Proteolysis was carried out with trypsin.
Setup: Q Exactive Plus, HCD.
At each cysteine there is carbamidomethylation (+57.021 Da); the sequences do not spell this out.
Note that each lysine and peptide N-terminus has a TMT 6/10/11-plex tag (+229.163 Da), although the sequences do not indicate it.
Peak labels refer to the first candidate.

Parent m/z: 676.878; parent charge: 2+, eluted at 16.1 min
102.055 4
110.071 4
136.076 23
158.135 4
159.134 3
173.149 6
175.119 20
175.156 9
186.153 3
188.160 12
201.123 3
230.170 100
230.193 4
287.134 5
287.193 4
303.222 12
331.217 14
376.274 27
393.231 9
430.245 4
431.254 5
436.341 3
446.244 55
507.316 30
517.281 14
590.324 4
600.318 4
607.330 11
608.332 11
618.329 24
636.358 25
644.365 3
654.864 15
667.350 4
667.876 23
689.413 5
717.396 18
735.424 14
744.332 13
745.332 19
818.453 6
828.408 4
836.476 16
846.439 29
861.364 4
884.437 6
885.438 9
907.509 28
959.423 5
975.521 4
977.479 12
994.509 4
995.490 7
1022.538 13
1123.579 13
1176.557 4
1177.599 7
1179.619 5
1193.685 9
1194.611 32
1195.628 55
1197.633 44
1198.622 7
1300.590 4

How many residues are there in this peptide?
8 residues in total.

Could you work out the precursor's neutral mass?
1351.741 Da = 2 × (m/z − 1.00728).

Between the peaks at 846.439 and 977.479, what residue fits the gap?
Subtraction gives 131.040, which matches the residue mass of methionine (M) (131.040).

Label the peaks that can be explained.
376.274 → y1
507.316 → y2
636.358 → y3
735.424 → y4
836.476 → y5
907.509 → y6
1022.538 → y7
331.217 → b1
446.244 → b2
517.281 → b3
618.329 → b4
717.396 → b5
846.439 → b6
977.479 → b7
600.318 → b4-H2O
303.222 → a1
667.876 → precursor-H2O^2
201.123 → TV internal
102.055 → imm E
230.170 → tag ion

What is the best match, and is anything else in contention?
TDATVEMK (0.99)

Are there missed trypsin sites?
Zero.